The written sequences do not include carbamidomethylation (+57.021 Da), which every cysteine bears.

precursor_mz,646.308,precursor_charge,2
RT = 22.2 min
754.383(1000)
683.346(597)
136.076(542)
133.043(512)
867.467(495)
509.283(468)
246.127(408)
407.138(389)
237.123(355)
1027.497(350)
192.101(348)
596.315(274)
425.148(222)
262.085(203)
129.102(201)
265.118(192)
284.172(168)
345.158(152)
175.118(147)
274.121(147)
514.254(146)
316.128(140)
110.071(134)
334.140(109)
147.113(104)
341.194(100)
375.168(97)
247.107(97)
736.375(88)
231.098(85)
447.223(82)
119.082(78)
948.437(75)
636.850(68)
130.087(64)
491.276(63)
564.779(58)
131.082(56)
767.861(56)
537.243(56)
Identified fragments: 110.071 (immonium H) | 129.102 (y1-H2O) | 130.087 (y1-NH3) | 133.043 (immonium C(cam)) | 136.076 (immonium Y) | 147.113 (y1) | 237.123 (a2) | 246.127 (internal-CL-CO) | 247.107 (b2-H2O) | 262.085 (internal-TC) | 265.118 (b2) | 274.121 (internal-CL) | 284.172 (y2) | 341.194 (y3) | 345.158 (internal-CLA) | 375.168 (internal-TCL) | 407.138 (b3-H2O) | 425.148 (b3) | 509.283 (y5) | 514.254 (y10^2) | 564.779 (y11^2) | 596.315 (y6) | 683.346 (y7) | 736.375 (y8-H2O) | 754.383 (y8) | 867.467 (y9) | 1027.497 (y10)
Call: YTCLASSPAGHK (0.99)
Calculated monoisotopic mass: 1290.6027 Da; Share of listed intensity explained: 85%; Protein: Hemicentin-1 (HMCN1, Q96RW7); Location: 2548-2559; Neutral mass: 1290.601 Da; Order taken from the database: P8-A9

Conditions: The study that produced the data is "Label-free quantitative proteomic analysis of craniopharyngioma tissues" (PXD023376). Sample species: Homo sapiens. Recorded for this sample: material: tumor tissue; clinical group: adamantinomatous craniopharyngioma. The protease here was trypsin. Tandem mass spectra were obtained on Q Exactive Plus by means of HCD fragmentation.